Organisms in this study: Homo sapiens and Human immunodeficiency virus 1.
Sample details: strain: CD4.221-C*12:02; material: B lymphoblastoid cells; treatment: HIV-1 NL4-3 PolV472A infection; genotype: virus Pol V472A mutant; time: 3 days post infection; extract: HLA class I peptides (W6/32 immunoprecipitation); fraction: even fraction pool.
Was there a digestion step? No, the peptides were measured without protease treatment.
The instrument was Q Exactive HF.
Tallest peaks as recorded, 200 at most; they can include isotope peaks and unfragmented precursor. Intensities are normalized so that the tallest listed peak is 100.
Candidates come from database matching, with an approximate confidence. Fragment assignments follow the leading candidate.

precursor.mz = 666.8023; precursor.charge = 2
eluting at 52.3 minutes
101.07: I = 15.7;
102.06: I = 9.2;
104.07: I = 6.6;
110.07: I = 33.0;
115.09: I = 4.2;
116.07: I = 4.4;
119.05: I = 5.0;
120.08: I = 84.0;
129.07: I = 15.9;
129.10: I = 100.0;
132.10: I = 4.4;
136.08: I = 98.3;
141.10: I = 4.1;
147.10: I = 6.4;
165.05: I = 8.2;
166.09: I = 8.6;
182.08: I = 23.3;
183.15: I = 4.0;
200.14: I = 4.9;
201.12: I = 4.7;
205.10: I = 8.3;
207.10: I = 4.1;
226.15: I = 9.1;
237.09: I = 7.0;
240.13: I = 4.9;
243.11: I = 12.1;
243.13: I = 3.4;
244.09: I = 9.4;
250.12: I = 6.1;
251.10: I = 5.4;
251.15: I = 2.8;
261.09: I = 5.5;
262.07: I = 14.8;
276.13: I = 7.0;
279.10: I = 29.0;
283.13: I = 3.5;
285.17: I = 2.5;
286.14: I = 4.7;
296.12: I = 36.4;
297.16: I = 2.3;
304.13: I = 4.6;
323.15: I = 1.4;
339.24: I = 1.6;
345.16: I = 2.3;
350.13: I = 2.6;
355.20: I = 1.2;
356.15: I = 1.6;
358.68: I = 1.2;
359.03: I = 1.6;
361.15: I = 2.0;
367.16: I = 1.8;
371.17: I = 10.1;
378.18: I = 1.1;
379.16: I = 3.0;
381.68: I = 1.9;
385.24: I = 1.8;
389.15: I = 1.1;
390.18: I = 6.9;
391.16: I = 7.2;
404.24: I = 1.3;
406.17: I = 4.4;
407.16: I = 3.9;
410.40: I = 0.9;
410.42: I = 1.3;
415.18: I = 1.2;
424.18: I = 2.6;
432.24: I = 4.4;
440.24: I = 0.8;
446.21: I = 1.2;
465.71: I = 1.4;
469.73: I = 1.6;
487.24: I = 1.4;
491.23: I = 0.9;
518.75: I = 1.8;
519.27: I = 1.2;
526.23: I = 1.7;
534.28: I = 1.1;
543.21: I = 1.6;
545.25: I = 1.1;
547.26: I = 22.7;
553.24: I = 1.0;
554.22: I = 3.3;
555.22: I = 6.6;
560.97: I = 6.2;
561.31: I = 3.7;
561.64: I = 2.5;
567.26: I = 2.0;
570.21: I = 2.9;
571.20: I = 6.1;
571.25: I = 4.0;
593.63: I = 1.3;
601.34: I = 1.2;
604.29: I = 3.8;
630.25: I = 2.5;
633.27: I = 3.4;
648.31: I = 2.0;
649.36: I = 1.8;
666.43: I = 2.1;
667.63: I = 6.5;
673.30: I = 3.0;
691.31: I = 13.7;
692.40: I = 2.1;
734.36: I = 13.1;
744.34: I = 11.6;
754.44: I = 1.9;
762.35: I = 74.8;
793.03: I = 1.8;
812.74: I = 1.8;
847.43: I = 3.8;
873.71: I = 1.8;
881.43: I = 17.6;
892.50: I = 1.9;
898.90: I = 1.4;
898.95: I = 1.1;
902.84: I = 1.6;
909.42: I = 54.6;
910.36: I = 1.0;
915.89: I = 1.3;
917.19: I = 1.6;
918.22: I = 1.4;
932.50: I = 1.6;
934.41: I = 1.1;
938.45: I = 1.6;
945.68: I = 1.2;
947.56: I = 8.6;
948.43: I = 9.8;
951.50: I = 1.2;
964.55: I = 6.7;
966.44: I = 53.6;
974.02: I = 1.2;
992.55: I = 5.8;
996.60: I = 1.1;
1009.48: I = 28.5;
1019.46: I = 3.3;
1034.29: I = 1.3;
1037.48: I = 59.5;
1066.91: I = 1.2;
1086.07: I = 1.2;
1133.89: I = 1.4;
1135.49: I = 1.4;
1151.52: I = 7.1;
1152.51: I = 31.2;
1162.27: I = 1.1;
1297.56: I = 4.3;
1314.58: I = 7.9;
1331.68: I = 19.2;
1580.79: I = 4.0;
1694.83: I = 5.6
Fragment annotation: 182.08 is y1 +Y; 296.12 is y2 +N; 367.16 is y3 +A; 424.18 is y4 +G; 571.25 is y5 +F; 285.17 is b2 +RQ; 432.24 is b3 +F; 547.26 is b4 +D; 604.29 is b5 +G; 691.31 is b6 +S; 762.35 is b7 +A; 381.68 is b7^2+; 909.42 is b8 +F; 966.44 is b9 +G; 1037.48 is b10 +A; 1151.52 is b11 +N; 279.10 is y2-NH3; 350.13 is y3-NH3; 406.17 is y4-H2O; 407.16 is y4-NH3; 554.22 is y5-NH3; 673.30 is b6-H2O; 744.34 is b7-H2O; 446.21 is b8-H2O^2+; 948.43 is b9-H2O; 1019.46 is b10-H2O; 567.26 is b11-H2O^2+; 404.24 is a3; 519.27 is a4; 734.36 is a7; 881.43 is a8; 938.45 is a9; 1009.48 is a10; 129.07 is internal-GA; 205.10 is internal-FG; 243.11 is internal-GAN; 276.13 is internal-QF; 390.18 is internal-FGAN; 391.16 is internal-QFD; 101.07 is imm. Q; 120.08 is imm. F; 136.08 is imm. Y
First choice: RQFDGSAFGANY [very strong]
Modified residues: none
Error: +0.4 ppm
Share of listed intensity explained: 59%
Protein: CREB-regulated transcription coactivator 3 (CRTC3, Q6UUV7)
Protein positions: 116-127
Taxon: Homo sapiens
Observed mass: 1331.590 Da